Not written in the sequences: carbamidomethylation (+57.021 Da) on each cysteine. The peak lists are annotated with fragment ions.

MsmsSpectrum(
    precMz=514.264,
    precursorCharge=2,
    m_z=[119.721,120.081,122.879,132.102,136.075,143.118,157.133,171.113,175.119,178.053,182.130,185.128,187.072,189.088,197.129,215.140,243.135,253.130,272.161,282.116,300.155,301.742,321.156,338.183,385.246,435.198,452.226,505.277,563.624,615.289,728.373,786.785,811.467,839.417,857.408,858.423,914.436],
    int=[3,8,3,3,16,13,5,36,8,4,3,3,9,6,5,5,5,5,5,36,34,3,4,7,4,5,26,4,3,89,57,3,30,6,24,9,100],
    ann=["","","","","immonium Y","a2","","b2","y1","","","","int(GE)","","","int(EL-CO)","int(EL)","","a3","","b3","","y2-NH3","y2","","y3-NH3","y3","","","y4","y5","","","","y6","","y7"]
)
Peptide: LGELYNYR
Estimated confidence: confident
Modified residues: none | Molecular formula: C47H70N12O14 | Monoisotopic mass: 1026.5134 Da | Intensity explained: 75% | Bonds covered: 7 of 7 | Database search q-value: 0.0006 | From protein: Regulator of nonsense transcripts 2 (UPF2, Q9HAU5) | Species: Homo sapiens | Peptide ends: one end was not made by the enzyme

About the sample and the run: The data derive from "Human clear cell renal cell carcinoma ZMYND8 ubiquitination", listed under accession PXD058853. Organism(s): Homo sapiens. The study asks how the ubiquitin ligase adaptor SPOP modifies ZMYND8 in clear cell renal cell carcinoma and drives mTOR inhibitor resistance. For this dataset, tagged ZMYND8 was co-expressed with ubiquitin and SPOP in 293T cells and immunopurified (anti-HA or anti-Flag) to map ubiquitination sites. Sample details: strain: HEK293T; material: cell lysate immunoprecipitate; genotype: overexpression of tagged ZMYND8, ubiquitin and SPOP. Protease used: trypsin. Spectra from LTQ Orbitrap Elite. Processing: isotope clusters collapsed and converted to charge 1; other peaks left as measured.